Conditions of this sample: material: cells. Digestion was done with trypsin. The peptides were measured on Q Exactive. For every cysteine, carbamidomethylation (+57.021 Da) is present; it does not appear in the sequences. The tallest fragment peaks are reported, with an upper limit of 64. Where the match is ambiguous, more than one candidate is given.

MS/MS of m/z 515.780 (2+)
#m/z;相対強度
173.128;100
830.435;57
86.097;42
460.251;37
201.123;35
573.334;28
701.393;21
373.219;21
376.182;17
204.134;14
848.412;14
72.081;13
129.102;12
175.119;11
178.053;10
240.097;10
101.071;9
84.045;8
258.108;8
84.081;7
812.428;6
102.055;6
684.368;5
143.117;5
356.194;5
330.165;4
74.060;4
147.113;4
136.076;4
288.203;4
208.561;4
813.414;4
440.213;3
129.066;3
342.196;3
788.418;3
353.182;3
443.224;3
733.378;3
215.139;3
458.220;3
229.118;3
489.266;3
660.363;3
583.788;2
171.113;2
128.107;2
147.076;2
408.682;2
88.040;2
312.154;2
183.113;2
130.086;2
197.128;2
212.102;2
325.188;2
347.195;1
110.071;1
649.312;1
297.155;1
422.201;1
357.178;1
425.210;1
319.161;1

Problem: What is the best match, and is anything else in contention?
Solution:
1) TVEQLSPTR [confident]

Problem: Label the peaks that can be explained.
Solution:
173.128 → a2
830.435 → y7
86.097 → immonium L/I
460.251 → y4
201.123 → b2
573.334 → y5
701.393 → y6
373.219 → y3
72.081 → immonium V
175.119 → y1
240.097 → internal EQ-18
101.071 → immonium Q
84.045 → immonium E-18
258.108 → internal EQ
812.428 → y7-18
102.055 → immonium E
684.368 → y6-17
356.194 → y3-17
330.165 → b3
74.060 → a1
813.414 → y7-17
440.213 → b4-18
342.196 → y6-18^2
443.224 → y4-17
458.220 → b4
229.118 → internal VE
312.154 → b3-18
183.113 → b2-18
357.178 → internal VEQ